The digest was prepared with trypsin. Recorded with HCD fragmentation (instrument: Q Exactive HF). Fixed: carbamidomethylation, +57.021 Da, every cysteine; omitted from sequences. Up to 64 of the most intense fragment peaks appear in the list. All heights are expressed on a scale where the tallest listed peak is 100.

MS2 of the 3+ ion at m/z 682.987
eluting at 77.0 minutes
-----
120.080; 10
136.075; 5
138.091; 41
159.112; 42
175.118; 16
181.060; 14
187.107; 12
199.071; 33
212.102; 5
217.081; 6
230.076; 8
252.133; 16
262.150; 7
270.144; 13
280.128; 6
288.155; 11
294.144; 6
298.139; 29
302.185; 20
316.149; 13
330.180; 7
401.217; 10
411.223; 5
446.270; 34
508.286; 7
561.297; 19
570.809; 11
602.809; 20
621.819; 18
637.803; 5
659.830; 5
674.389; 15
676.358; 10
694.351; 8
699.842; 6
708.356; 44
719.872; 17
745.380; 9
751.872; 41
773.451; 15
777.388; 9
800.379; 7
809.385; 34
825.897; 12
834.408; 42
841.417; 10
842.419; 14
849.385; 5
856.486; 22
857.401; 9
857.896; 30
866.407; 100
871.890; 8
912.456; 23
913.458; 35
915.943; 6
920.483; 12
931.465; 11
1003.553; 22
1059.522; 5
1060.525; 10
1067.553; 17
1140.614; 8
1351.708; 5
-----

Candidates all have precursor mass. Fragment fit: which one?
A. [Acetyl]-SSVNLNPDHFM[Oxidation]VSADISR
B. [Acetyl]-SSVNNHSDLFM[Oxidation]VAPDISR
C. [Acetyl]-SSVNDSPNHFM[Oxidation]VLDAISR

Final answer: C, [Acetyl]-SSVNDSPNHFM[Oxidation]VLDAISR. b and y ion matches: 8 for A, 7 for B and 16 for C.

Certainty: high
Fragment annotation: y1 at 175.12, y2 at 262.15, y4 at 446.27, y5 at 561.30, y7 at 773.45, y8 at 920.48, y9 at 1067.55, y10²⁺ at 602.81, y11²⁺ at 659.83, y12²⁺ at 708.36, y13²⁺ at 751.87, y14²⁺ at 809.39, y15²⁺ at 866.41, y16²⁺ at 915.94, b2 at 217.08, b3 at 316.15, y8-CH4SO at 856.49, y9-CH4SO at 1003.55, y10-CH4SO at 1140.61, y10-CH4SO²⁺ at 570.81, y12-CH4SO at 1351.71, y12-CH4SO²⁺ at 676.36, y12-NH3²⁺ at 699.84, y13-CH4SO²⁺ at 719.87, y14-CH4SO²⁺ at 777.39, y14-H2O²⁺ at 800.38, y15-CH4SO²⁺ at 834.41, y15-H2O²⁺ at 857.40, y15-NH3²⁺ at 857.90, b2-H2O at 199.07, b3-H2O at 298.14, a3 at 288.16, int. SV-CO at 159.11, int. SV at 187.11, int. PN at 212.10, int. ND at 230.08, imm. F at 120.08